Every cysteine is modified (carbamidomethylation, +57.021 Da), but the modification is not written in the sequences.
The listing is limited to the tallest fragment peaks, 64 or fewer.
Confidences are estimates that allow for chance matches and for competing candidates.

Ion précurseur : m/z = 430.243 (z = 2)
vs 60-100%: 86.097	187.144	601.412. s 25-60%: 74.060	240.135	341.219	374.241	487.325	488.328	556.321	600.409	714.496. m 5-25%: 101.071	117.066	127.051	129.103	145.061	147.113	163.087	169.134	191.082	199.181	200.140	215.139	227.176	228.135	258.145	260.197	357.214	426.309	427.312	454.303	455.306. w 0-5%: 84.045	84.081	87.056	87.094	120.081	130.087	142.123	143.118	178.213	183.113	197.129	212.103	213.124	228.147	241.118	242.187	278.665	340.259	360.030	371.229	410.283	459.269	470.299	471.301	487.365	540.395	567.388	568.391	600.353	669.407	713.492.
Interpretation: [+42.0106]-KGILN[+0.9840]GSK (probable)
Elemental formula: C37H66N10O13 | Explained intensity: 24% | Residues the ladder does not order: K1-G2, N5-S7
Fragment assignments:
mz,ion
84.081,Imm-K-NH3
86.097,Imm-L/I
129.103,y1-H2O
130.087,y1-NH3
143.118,a1
147.113,y1
200.140,a2
228.135,b2
341.219,b3
426.309,a4
454.303,b4

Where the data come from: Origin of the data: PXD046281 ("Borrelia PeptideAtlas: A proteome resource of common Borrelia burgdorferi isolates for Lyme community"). The analysed material came from Borreliella burgdorferi. Experimental condition: run type: fraction series; strain: B31-5A4; extract: total proteome, high pH reversed-phase fractionation; fraction: fraction 9.